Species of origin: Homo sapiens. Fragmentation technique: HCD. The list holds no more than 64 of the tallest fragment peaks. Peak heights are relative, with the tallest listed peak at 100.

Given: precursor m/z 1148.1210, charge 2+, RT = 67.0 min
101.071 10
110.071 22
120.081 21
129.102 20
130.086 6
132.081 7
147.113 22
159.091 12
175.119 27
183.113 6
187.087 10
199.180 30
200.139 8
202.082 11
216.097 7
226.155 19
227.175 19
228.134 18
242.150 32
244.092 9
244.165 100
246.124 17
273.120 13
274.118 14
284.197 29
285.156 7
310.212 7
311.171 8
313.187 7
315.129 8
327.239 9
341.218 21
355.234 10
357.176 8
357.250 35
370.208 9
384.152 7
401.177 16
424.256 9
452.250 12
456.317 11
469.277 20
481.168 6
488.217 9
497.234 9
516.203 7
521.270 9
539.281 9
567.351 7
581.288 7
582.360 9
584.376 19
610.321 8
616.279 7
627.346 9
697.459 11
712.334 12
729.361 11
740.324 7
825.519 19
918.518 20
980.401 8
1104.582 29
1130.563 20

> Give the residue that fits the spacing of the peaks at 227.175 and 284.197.
Observed 57.022, residue mass 57.021, matched to glycine (G).

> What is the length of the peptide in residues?
Residue count: 22.

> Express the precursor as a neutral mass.
In daltons, 2294.227, from (m/z − 1.00728) × 2.

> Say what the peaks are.
y1	147.11
y2	244.17
y3	357.25
y4	456.32
y5	584.38
y6	697.46
y8	825.52
b2	227.18
b3	284.20
b4	355.23
b7	627.35
y1-H2O	129.10
y1-NH3	130.09
y2-H2O	226.16
y5-NH3	567.35
b5-H2O	424.26
b6-NH3	539.28
b7-NH3	610.32
a2	199.18
a4	327.24
int. GAS	216.10
int. LGA	242.15
int. ASN	273.12
int. NIG	285.16
int. VLP	310.21
int. AIQ	313.19
int. ADQ	315.13
int. IQV	341.22
int. DQL	357.18
int. GAIQ	370.21
int. DQLM	488.22
imm Q	101.07

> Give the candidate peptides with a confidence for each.
LLGASNADQLMENIGAIQVLPK
Conf.: 99%

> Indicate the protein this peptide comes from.
Voltage-gated potassium channel subunit beta-2 (KCNAB2, Q13303), residues 321 to 342.